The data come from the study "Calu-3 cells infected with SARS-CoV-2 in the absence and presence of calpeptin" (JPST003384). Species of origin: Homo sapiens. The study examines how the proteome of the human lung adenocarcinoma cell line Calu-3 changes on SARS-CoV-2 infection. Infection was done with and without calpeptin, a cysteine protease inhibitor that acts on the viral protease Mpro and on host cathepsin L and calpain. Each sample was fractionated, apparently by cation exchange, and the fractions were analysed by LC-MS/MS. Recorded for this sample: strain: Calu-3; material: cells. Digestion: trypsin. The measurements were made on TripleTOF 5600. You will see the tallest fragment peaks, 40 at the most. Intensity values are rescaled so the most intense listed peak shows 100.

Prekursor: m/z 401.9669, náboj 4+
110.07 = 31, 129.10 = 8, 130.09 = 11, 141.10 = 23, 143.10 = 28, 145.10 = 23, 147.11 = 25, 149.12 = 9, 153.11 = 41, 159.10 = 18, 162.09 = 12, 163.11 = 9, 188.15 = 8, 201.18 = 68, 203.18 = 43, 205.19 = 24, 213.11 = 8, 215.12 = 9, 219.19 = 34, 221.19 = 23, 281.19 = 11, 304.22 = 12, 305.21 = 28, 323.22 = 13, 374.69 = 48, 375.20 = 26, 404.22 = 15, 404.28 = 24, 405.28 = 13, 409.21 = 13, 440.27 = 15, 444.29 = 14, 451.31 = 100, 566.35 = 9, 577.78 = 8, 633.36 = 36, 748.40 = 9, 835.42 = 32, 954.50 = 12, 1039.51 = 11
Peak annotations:
451.31 → y1
566.35 → y2
633.36 → b3
748.40 → b4
374.69 → b4++
835.42 → b5
1039.51 → b7
577.78 → b8++
954.50 → y6-H2O
409.21 → b5-H2O++
305.21 → whole tag
Putative peptide: (itraq8)-RGDDSFGDK(itraq8)
Confidence in the match: high
PTMs: an iTRAQ 8-plex tag on the N-terminus and an iTRAQ 8-plex tag on K9; Chemical formula: C54[13C]14H109N19[15N]2O23; Theoretical neutral mass: 1603.8416 Da; Share of listed intensity explained: 34%; Bonds covered: 5 of 8; From protein: Eukaryotic translation initiation factor 4B (EIF4B, P23588); Taxon: Homo sapiens; Precursor neutral mass: 1603.838 Da; Residues the ladder does not order: R1-D3, F6-G7